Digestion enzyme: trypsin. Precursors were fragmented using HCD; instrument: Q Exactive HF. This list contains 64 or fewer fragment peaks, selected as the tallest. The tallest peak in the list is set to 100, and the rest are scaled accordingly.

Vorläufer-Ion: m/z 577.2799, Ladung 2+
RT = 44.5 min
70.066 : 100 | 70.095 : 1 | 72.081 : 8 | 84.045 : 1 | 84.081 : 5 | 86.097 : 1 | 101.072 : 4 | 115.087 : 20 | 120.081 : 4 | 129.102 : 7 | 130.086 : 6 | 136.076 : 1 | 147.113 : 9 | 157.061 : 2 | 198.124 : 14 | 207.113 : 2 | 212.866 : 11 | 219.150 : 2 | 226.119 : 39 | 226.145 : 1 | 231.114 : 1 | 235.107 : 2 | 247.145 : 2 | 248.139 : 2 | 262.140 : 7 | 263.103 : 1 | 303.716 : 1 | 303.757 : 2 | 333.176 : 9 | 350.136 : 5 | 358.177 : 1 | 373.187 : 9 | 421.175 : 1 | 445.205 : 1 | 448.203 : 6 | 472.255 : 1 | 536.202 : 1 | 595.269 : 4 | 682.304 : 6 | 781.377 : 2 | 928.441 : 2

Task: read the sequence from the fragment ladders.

Precursor m/z 577.2799, charge 2+, neutral mass 1152.545 Da.

y ions, from the C-terminus, starting at water plus a proton (19.018):
y1 147.113: +128.095 = K
y2 262.140: +115.027 = D
y3 333.176: +71.036 = A
y4 448.203: +115.027 = D
y5 595.269: +147.066 = F
y6 682.304: +87.035 = S
y7 781.377: +99.073 = V
y8 928.441: +147.064 = F
Gap from the last y ion to MH+: 225.11 = tentatively P + Q, order unknown

b ladder from the N-terminus, baseline proton = 1.007:
b2 226.119: +225.112 = tentatively P + Q, order unknown
b3 373.187: +147.068 = F
b4 472.255: +99.068 = V

What the steps support is <gap 225.112>FVSFDADK; they leave the rest open.

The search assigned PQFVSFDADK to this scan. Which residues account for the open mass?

Gap 225.112 -> PQ (225.111)
Total: 1152.545 Da calculated, 1152.545 Da from the precursor.

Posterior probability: 99%
Ions assigned:
y1	147.113
y2	262.140
y3	333.176
y4	448.203
y5	595.269
y6	682.304
y7	781.377
y8	928.441
b2	226.119
b3	373.187
b4	472.255
y1-H2O	129.102
y1-NH3	130.086
a2	198.124
int SF-CO	207.113
int FV-CO	219.150
int SF	235.107
int FV	247.145
int FD	263.103
int SFD	350.136
int SFDA	421.175
immonium P	70.066
immonium V	72.081
immonium Q-NH3	84.045
immonium K-NH3	84.081
immonium Q	101.072
immonium F	120.081